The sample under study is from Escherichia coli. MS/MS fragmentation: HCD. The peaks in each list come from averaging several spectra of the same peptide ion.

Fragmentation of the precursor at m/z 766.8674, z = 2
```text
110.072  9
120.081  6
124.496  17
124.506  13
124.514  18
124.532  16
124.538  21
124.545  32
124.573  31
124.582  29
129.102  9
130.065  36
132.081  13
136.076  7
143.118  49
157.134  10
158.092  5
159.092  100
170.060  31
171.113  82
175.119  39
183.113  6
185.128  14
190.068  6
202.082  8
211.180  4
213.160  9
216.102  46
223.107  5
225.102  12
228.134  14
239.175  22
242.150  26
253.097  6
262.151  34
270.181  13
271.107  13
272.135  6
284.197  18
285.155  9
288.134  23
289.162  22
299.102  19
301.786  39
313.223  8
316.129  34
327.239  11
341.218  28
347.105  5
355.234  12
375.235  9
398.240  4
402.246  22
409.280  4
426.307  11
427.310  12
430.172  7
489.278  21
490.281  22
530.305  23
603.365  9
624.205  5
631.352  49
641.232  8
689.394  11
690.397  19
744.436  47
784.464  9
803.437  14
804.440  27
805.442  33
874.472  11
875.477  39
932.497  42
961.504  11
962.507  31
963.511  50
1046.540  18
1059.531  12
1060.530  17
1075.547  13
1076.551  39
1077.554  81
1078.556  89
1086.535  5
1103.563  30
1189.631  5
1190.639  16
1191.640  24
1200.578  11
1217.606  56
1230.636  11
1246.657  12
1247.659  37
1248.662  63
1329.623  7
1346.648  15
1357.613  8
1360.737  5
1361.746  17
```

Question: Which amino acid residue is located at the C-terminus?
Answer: R, that is, arginine.

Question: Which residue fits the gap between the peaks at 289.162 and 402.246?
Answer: The difference is 113.084, which corresponds to leucine or isoleucine (L/I), residue mass 113.084.

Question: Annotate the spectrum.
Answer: 158.092 (y1-NH3) | 159.092 (Imm-W) | 175.119 (y1) | 272.135 (y2-NH3) | 288.134 (a2) | 289.162 (y2) | 316.129 (b2) | 402.246 (y3) | 430.172 (b3) | 530.305 (y4) | 631.352 (y5) | 641.232 (b6-NH3) | 744.436 (y6) | 875.477 (y7) | 932.497 (y8) | 1046.540 (y9) | 1086.535 (y10-NH3) | 1103.563 (y10) | 1200.578 (y11-NH3) | 1217.606 (y11) | 1329.623 (y12-NH3) | 1346.648 (y12)

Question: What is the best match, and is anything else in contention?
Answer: WENGNGMLTQLNR
Match confidence: secure
Next best: none found